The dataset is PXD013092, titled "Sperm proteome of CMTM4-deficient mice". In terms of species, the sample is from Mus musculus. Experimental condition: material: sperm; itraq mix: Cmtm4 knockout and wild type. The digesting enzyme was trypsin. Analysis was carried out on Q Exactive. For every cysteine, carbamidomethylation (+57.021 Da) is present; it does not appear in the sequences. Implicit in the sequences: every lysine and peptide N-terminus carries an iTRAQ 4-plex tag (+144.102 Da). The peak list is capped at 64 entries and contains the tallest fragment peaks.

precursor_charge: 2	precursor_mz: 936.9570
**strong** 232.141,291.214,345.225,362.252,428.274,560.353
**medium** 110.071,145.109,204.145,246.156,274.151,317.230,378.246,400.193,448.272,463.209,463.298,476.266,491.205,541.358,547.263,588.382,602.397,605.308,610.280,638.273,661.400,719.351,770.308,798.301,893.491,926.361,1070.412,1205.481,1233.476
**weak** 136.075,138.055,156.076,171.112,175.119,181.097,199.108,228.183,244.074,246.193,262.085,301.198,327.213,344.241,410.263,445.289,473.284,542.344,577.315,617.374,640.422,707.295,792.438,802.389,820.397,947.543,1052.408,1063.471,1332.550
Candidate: EGCFCQSGYVLHK 90%
PTMs: only the fixed ones; Molecular formula: C76[13C]6H125N21[15N]2O23S2; Precursor mass error: +4.9 ppm; Intensity explained: 41%; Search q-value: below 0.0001; Taxon: Mus musculus; Stretches of unproven order: G2-C3, S7-G8
Labelled peaks:
H immonium 110.071
Y immonium 136.075
whole tag 145.109
a1 246.156
b1 274.151
y1 291.214
y2-H2O 410.263
y2 428.274
a3 463.209
b3 491.205
y3 541.358
a4 610.280
b4 638.273
y4 640.422
a5 770.308
b5 798.301
b6 926.361
y7 947.543
b8-H2O 1052.408
b8 1070.412
a9 1205.481
b9 1233.476
b10 1332.550